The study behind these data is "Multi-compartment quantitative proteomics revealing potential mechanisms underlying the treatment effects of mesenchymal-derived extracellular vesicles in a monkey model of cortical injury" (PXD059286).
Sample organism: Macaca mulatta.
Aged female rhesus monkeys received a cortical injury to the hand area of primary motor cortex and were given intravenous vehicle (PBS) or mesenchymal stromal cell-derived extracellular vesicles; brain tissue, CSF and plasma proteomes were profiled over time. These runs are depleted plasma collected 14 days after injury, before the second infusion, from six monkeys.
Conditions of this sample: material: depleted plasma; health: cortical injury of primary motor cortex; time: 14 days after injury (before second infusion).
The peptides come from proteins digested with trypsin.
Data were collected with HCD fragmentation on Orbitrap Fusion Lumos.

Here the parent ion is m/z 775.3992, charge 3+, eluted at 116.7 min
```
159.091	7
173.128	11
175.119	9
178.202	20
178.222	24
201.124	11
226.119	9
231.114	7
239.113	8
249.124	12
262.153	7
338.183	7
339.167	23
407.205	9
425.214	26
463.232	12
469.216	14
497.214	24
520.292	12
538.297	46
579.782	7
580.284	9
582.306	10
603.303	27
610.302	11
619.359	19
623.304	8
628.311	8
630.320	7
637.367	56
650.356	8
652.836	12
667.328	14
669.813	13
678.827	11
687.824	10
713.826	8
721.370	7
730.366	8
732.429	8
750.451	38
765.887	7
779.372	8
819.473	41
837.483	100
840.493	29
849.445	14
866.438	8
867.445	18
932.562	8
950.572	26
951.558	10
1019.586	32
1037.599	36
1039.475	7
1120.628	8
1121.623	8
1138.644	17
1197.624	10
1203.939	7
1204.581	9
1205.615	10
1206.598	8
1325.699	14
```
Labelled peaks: -
Proposed sequence: no confident match
Neutral mass: 2323.176 Da